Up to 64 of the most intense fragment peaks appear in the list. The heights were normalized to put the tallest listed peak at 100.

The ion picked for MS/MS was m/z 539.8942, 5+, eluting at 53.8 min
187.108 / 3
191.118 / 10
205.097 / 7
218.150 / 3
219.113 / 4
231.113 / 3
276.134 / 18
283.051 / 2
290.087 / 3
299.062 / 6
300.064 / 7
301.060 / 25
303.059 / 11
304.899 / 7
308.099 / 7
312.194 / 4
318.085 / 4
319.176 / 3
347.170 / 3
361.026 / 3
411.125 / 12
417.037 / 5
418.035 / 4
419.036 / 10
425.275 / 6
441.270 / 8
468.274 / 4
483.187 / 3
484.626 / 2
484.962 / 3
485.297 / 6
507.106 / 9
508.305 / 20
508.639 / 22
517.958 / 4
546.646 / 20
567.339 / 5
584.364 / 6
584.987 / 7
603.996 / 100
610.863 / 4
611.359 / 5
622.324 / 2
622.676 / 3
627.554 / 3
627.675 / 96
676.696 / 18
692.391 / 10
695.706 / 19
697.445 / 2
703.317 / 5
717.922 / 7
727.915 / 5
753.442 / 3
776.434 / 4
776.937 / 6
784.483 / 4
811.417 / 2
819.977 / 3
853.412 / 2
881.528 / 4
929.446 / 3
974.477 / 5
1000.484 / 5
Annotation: y2 = 218.150, y10^2 = 610.863, y11^2 = 692.391, y12^2 = 727.915, y13^2 = 776.434, y13^3 = 517.958, b8 = 811.417, b9 = 974.477, y10^2 13C = 611.359, y13^2 13C = 776.937
Match: SALPYHAAYVAPAYGFDLWKKKKA, high
Modified residues: none; Calculated mass: 2694.4322 Da; Precursor mass error: +0.9 ppm; Share of listed intensity explained: 8%; Backbone bonds with an ion: 7 of 23; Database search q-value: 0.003; Taxon: Hermetia illucens; Order not fixed by the main ion series: S1-A8, V10-A11, G15-K22, K23-A24
Probably co-isolated: AGFAGDDAPRAVFPSIVGRPR (4+, m/z 539.79): b3 = 276.134, b4 = 347.170, y4 = 485.297, y5 = 584.364, y6 = 697.445, y7 = 784.483, y8 = 881.528

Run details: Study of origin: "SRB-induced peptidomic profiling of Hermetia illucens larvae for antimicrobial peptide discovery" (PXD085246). The sample originates from Hermetia illucens. Recorded for this sample: material: whole larvae; time: fifth-instar larvae, 24 h after challenge; treatment: untreated control; extract: 8 M urea lysate, ultrafiltration filtrate (peptides). The peptides were measured without protease digestion. Fragment spectra were generated by HCD and measured on Q Exactive HF-X.